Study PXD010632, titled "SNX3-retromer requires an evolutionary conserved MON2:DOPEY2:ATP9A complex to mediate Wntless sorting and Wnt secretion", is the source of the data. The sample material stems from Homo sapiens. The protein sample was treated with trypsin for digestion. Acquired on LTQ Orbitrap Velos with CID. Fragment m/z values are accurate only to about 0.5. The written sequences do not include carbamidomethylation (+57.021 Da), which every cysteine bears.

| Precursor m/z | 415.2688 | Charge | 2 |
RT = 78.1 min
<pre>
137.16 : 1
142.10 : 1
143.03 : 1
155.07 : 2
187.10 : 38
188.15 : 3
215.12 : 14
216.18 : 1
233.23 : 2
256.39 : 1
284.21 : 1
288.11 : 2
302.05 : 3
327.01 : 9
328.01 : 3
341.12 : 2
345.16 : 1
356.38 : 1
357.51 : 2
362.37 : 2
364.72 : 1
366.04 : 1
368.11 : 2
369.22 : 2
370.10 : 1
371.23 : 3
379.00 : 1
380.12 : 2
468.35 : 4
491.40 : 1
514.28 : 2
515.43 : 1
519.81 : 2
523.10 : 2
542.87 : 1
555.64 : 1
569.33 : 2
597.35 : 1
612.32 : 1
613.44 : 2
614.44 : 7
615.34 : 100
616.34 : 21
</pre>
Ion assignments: 369.22 [y3 +LTK(+8.01)] | 468.35 [y4 +V] | 615.34 [y5 +F] | 215.12 [b2 +TI] | 362.37 [b3 +F] | 187.10 [a2] | 616.34 [y5 iso1]
Match: TIFVLTK(+8.01) (0.99)
PTMs: a heavy SILAC label on K7
Molecular formula: C34[13C]6H68N6[15N]2O10
Precursor error: +3.6 ppm
Matched intensity: 72%
Bonds covered: 3 of 6
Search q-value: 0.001
From protein: Dynamin-like GTPase OPA1, mitochondrial (OPA1, O60313)
Location: 462-468
Organism: Homo sapiens
Neutral mass: 828.523 Da